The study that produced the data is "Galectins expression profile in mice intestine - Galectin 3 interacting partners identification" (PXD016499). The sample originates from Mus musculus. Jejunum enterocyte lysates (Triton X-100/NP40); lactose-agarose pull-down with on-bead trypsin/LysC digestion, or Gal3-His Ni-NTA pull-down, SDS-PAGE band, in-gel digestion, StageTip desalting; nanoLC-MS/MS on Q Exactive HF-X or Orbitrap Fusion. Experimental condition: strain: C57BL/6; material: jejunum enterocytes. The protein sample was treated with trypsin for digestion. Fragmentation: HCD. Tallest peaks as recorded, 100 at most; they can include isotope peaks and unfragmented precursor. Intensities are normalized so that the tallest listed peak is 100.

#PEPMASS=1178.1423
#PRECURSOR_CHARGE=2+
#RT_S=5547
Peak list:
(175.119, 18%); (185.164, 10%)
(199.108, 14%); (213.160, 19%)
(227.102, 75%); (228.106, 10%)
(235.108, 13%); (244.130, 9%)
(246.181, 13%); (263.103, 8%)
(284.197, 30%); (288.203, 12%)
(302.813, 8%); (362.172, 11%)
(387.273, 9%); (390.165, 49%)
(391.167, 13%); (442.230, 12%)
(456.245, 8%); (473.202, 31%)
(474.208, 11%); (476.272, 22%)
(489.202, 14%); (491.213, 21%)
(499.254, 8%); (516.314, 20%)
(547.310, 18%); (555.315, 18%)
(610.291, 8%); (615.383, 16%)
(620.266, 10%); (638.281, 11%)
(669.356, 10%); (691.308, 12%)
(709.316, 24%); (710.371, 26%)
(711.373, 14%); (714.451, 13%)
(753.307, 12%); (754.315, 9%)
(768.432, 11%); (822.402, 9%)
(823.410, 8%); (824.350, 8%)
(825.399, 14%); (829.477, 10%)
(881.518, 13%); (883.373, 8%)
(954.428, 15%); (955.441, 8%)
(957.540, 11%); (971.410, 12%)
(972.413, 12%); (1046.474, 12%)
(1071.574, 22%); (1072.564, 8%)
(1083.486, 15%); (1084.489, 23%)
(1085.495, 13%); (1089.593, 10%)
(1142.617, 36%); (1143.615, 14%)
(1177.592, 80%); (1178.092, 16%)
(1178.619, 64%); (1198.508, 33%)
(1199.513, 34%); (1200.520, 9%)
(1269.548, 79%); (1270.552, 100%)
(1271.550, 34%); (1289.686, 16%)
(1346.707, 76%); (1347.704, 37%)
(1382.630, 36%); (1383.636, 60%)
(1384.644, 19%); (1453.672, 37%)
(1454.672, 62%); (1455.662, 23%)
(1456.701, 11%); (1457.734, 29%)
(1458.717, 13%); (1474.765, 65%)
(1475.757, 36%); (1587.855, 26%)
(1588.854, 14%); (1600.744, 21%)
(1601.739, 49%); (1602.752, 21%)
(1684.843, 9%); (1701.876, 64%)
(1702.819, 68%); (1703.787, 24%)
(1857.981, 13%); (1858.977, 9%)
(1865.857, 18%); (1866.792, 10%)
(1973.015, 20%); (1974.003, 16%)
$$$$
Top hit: IVAVDGVNIQGFANQDVVEVLR, probability 0.99
PTMs: none
Formula: C104H171N29O33
Calculated monoisotopic mass: 2354.2594 Da
Share of listed intensity explained: 28%
Bonds covered: 19 of 21
Source protein: InaD-like protein (Patj, Q63ZW7)
Taxon: Mus musculus
Order not shown by the fragments: I1-V2, V7-N8
Matched peaks: 1346.707 y12, 1474.765 y13, 1347.704 y12 isotope, 1475.757 y13 isotope, 1142.617 y10, 284.197 b3, 1457.734 y13-NH3, 1587.855 y14, 1071.574 y9, 1973.015 y18, 516.314 y4, 213.160 b2, 175.119 y1, 555.315 b6, 1974.003 y18 isotope, 615.383 y5, 1289.686 y11, 1143.615 y10 isotope, 1588.854 y14 isotope, 714.451 y6, 1857.981 y17, 881.518 b9, 288.203 y2, 442.230 int(QDVV), 768.432 b8, 957.540 y8, 829.477 y7, 185.164 a2, 387.273 y3, 1858.977 y17 isotope
Looks chimeric with: DFPEYTFAIADEEDYATEVK (2+, m/z 1177.02): 246.181 y2, 263.103 b2, 476.272 y4, 489.202 b4, 547.310 y5, 710.371 y6, 753.307 b6, 825.399 y7, 971.410 b8, 1083.486 y9, 1198.508 y10, 1269.548 y11, 1382.630 y12, 1453.672 y13, 1600.744 y14